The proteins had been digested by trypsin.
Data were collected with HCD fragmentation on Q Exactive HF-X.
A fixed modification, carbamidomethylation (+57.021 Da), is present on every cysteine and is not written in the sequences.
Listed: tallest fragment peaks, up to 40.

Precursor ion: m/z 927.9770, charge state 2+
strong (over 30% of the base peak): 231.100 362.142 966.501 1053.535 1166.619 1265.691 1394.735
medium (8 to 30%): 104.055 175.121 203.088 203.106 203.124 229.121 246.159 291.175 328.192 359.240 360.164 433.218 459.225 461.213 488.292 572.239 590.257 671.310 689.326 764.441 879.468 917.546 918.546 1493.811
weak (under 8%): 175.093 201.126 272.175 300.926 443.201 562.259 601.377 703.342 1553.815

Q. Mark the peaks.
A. y1 175.121 | y2 246.159 | y4 488.292 | y5 601.377 | y6 764.441 | y7 879.468 | y8 966.501 | y9 1053.535 | y10 1166.619 | y11 1265.691 | y12 1394.735 | y13 1493.811 | b2 231.100 | b3 362.142 | b4 461.213 | b5 590.257 | b6 689.326 | b4-18 443.201 | b6-18 671.310 | a2 203.106 | a4 433.218 | a5 562.259 | internal LS 201.126 | internal VE 229.121 | internal VEV 328.192 | internal EMV 360.164 | immonium M 104.055

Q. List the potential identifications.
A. TEMVEVLSSDYIELAR (confident)

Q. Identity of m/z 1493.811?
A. m/z 1493.811 = y13; the last 13 residues (VEVLSSDYIELAR), charge 1+.

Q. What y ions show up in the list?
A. y1, y2, y4, y5, y6, y7, y8, y9, y10, y11, y12 and y13.

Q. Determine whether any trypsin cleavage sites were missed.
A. There are none.

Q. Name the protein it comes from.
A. ABC transporter permease (RAK27_07315, A0AAW9JY86, Carnobacterium maltaromaticum), residues 197 to 212.